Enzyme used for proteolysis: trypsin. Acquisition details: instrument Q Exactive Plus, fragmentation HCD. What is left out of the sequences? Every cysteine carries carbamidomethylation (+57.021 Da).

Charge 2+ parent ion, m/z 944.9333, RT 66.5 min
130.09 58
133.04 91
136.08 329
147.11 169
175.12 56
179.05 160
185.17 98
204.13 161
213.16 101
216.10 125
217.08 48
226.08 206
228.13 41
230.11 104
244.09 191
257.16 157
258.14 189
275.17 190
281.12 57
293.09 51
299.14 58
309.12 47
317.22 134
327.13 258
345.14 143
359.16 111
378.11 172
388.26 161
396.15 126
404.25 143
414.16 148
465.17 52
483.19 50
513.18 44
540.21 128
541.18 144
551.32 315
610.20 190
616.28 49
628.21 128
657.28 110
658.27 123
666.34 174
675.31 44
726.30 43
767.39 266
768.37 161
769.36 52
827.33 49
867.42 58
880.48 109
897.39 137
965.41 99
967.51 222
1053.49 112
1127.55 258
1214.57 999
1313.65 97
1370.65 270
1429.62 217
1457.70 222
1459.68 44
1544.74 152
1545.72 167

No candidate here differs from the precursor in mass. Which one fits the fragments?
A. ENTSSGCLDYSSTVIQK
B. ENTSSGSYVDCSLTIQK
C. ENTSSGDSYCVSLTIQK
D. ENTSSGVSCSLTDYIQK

D. b and y ions matched to peaks: 9 for A, 9 for B, 9 for C and 16 for D.

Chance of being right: 99%
Assigned peaks: 147.11 = y1; 275.17 = y2; 388.26 = y3; 551.32 = y4; 666.34 = y5; 767.39 = y6; 880.48 = y7; 967.51 = y8; 1127.55 = y9; 1214.57 = y10; 1313.65 = y11; 1370.65 = y12; 1457.70 = y13; 1544.74 = y14; 244.09 = b2; 345.14 = b3; 130.09 = y1-NH3; 257.16 = y2-H2O; 258.14 = y2-NH3; 226.08 = b2-H2O; 327.13 = b3-H2O; 414.16 = b4-H2O; 657.28 = b7-H2O; 658.27 = b7-NH3; 216.10 = a2; 217.08 = internal-TD; 133.04 = Imm-C(cam); 136.08 = Imm-Y